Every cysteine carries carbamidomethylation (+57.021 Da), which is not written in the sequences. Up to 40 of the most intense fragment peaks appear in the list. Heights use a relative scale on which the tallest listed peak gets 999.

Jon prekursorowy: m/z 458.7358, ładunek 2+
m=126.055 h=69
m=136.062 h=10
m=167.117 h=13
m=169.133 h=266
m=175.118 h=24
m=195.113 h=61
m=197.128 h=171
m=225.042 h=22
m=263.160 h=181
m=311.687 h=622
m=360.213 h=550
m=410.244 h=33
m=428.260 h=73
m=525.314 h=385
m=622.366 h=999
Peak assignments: 175.12 y1 +R, 428.26 y4 +PGV, 525.31 y5 +P, 263.16 y5++, 622.37 y6 +P, 311.69 y6++, 197.13 b2-H3PO4, 167.12 int. PP-CO, 195.11 int. PP
Possible identities: {"T(ph)LPPPGVR": "99%"}
Modified residues: phosphorylation on T1
Molecular formula: C38H66N11O13P
Calculated monoisotopic mass: 915.4579 Da
Error: -0.9 ppm
Intensity explained: 73%
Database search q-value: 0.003
Protein: ATP-dependent RNA helicase DHX29 (DHX29, Q7Z478)
Protein positions: 917-924
Residues whose order the peaks leave open: T1-L2, P5-V7

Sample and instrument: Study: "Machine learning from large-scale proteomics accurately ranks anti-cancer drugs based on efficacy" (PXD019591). The sample is from Homo sapiens. Sample details: material: cancer cell line. The proteins underwent trypsin digestion. Instrument used: Q Exactive Plus.